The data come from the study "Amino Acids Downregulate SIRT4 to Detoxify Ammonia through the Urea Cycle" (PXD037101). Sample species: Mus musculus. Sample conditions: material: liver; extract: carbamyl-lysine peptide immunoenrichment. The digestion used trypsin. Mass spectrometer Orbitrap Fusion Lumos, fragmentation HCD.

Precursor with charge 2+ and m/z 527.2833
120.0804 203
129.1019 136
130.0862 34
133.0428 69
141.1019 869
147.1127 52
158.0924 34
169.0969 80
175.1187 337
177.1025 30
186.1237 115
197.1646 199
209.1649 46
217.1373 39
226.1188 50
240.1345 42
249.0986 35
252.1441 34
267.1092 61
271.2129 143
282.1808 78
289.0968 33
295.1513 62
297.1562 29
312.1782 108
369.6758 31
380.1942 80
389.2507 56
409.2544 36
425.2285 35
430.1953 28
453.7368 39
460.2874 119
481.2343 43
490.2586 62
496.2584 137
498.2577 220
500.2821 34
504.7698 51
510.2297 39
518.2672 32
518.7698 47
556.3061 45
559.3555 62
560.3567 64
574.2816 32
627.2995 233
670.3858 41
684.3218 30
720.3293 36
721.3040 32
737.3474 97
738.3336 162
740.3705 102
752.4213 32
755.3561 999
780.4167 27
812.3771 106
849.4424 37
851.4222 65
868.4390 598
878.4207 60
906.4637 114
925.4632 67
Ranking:
#1 K[Carbamidomethyl]IQEWHR (moderate)
#2 [Carbamidomethyl]-KIQEWHR (very weak)
Measured neutral mass: 1052.552 Da
Peak identities (best match): 158.0924 y1-NH3; 175.1187 y1; 271.2129 a2; 282.1808 b2-NH3; 295.1513 y2-NH3; 312.1782 y2; 369.6758 y5-NH3++; 409.2544 b3-H2O; 481.2343 y3-NH3; 498.2577 y3; 518.7698 precursor-NH3++; 556.3061 b4; 627.2995 y4; 737.3474 y5-H2O; 738.3336 y5-NH3; 755.3561 y5; 851.4222 y6-NH3; 868.4390 y6